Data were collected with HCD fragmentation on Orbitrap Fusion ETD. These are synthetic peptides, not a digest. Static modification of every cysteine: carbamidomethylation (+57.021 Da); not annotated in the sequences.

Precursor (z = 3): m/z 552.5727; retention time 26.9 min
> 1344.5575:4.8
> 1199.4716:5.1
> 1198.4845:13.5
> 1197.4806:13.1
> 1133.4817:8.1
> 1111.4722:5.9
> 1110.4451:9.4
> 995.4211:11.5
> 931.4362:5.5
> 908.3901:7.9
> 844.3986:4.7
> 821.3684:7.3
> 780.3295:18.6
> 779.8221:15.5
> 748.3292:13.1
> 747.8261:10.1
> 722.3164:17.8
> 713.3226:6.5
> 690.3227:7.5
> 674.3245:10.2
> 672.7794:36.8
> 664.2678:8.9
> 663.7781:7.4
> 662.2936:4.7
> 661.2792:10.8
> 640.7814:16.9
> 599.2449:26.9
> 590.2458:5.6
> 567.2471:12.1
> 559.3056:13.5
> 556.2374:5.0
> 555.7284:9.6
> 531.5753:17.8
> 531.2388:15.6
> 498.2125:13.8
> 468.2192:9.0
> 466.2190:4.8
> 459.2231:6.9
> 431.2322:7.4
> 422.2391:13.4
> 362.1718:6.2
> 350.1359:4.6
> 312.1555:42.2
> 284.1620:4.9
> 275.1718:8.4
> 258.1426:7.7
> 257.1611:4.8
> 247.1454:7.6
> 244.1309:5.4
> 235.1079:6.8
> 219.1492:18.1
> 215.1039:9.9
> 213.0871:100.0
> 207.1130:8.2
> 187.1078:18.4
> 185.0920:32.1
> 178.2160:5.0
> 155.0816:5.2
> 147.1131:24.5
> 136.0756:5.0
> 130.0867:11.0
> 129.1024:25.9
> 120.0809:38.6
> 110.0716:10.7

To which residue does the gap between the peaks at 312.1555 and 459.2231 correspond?
The gap comes to 147.0676. The residue that fits is phenylalanine (F), residue mass 147.0684.

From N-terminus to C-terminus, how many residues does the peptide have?
Number of residues: 14.

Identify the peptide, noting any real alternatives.
PDVFSDSSM(ox)DHFQK
Est. probability: 0.99
Competing matches: n/a

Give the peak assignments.
imm(H) (110.0716), imm(F) (120.0809), y1-H2O (129.1024), y1-NH3 (130.0867), y1 (147.1131), a2 (185.0920), internal DV-CO (187.1078), internal FS-CO (207.1130), b2 (213.0871), internal DV (215.1039), internal VF-CO (219.1492), internal FS (235.1079), internal VF (247.1454), y2-H2O (257.1611), y2-NH3 (258.1426), y2 (275.1718), a3 (284.1620), b3 (312.1555), internal FSD (350.1359), internal DVF (362.1718), y3 (422.2391), a4 (431.2322), b4 (459.2231), y8-CH4SO++ (466.2190), y8++ (498.2125), parent-CH4SO+++ (531.2388), parent-CH4SO+++ 13C (531.5753), y9++ (555.7284), y9++ 13C (556.2374), y4 (559.3056), y10-CH4SO++ (567.2471), y10-H2O++ (590.2458), y10++ (599.2449), y11-CH4SO++ (640.7814), b6 (661.2792), b6 13C (662.2936), y11-H2O++ (663.7781), y11-NH3++ (664.2678), y11++ (672.7794), y5 (674.3245), y12-CH4SO++ (690.3227), y12++ (722.3164), y13-CH4SO++ (747.8261), y13-CH4SO++ 13C (748.3292), y13++ (779.8221), y13++ 13C (780.3295), y6 (821.3684), y7-CH4SO (844.3986), y7 (908.3901), y8-CH4SO (931.4362), y8 (995.4211), y9 (1110.4451), y10-CH4SO (1133.4817), y10 (1197.4806), y10 13C (1198.4845), y10 13C2 (1199.4716), y11 (1344.5575)

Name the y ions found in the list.
y1, y2, y3, y4, y5, y6, y7, y8, y9, y10, y11, y12 and y13.

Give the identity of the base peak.
m/z 213.0871 corresponds to b2, i.e. the first 2 residues (PD), charge 1+.

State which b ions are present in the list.
b2, b3, b4 and b6.

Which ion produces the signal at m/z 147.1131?
The signal at m/z 147.1131 corresponds to y1, namely the last residue (K), charge 1+.